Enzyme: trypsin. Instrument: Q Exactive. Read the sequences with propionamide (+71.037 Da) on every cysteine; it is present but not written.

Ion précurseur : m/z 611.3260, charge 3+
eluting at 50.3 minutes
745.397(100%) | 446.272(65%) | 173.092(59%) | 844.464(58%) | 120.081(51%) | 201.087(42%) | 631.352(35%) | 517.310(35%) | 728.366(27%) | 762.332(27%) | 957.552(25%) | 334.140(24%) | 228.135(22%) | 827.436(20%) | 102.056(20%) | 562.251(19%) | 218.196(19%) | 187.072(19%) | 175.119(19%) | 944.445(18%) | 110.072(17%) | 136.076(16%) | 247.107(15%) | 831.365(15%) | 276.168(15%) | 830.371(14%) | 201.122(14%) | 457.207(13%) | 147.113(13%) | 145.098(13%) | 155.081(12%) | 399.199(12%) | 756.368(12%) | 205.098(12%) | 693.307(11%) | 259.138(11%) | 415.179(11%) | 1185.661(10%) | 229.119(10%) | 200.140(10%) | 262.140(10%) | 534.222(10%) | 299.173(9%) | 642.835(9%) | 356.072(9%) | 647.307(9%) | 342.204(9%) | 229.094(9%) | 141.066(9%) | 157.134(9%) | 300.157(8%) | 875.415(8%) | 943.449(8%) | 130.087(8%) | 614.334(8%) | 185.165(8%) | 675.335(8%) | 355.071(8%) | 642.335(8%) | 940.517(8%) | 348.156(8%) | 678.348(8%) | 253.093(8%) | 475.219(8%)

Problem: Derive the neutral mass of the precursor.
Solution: 1830.956 Da = 3 × (m/z − 1.00728).

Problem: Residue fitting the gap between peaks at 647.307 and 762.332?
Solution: The residue mass of aspartate (D) is 115.027, which matches the gap of 115.025.

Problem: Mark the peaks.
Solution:
745.397 → y7
446.272 → y4
173.092 → a2
844.464 → y8
120.081 → F immonium
201.087 → b2
631.352 → y6
517.310 → y5
728.366 → y7-17
762.332 → b7
957.552 → y9
334.140 → int. EFG
827.436 → y8-17
102.056 → E immonium
187.072 → int. GE
175.119 → y1
276.168 → y2
201.122 → int. ID-28
399.199 → int. VNNA
205.098 → int. FG
259.138 → y2-17
1185.661 → y11
229.119 → int. ID
534.222 → b5
647.307 → b6
342.204 → int. IDI
229.094 → int. NN
300.157 → int. GEI
875.415 → b8
940.517 → y9-17
348.156 → b3

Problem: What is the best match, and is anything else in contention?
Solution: AEFGEIDILVNNAGITR (confident, 99%)

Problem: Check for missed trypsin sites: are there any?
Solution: None.

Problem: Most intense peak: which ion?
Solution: m/z: 745.397 | Ion: y7 | Description: the last 7 residues (NNAGITR), charge 1+